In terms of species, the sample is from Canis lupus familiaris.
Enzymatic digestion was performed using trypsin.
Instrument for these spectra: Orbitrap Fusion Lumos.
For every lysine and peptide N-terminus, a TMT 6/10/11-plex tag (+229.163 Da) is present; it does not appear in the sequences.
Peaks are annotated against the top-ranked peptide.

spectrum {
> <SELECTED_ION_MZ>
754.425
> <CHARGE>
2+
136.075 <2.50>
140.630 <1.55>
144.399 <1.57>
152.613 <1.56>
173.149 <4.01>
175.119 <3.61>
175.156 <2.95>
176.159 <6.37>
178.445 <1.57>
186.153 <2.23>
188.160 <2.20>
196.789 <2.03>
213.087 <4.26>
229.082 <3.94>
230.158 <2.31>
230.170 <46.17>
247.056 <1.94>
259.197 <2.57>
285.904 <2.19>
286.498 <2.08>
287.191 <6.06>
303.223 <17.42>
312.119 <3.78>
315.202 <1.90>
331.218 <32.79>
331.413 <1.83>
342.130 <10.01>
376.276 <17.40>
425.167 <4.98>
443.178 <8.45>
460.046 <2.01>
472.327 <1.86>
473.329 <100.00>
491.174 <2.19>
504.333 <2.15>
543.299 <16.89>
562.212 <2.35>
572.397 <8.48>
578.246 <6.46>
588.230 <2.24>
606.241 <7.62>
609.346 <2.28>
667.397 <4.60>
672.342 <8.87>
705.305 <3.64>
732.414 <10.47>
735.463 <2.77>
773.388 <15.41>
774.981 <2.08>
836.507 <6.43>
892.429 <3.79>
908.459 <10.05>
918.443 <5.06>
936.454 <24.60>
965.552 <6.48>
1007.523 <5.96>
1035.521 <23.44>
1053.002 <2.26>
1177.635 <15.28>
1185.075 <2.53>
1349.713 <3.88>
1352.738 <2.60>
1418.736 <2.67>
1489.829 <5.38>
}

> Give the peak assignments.
y1 376.276; y2 473.329; y3 572.397; y4 735.463; y5 836.507; y6 965.552; y8 1177.635; b1 331.218; b3 543.299; b4 672.342; b5 773.388; b6 936.454; b7 1035.521; b6-H2O 918.443; a1 303.223; a6 908.459; a7 1007.523; internal-PD 213.087; internal-PDE 342.130; internal-PDET 443.178; internal-PDETY 606.241; internal-PDETYV 705.305; Imm-Y 136.075; tag ion 230.170

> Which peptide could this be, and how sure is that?
TPDETYVPK [99%]

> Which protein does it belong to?
Albumin (ALB, P02769, Bos taurus), residues 515 to 523.

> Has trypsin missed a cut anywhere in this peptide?
No site was missed.

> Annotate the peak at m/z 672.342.
The peak at m/z 672.342 is b4: the first 4 residues (TPDE), charge 1+.

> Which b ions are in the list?
b1, b3, b4, b5, b6 and b7.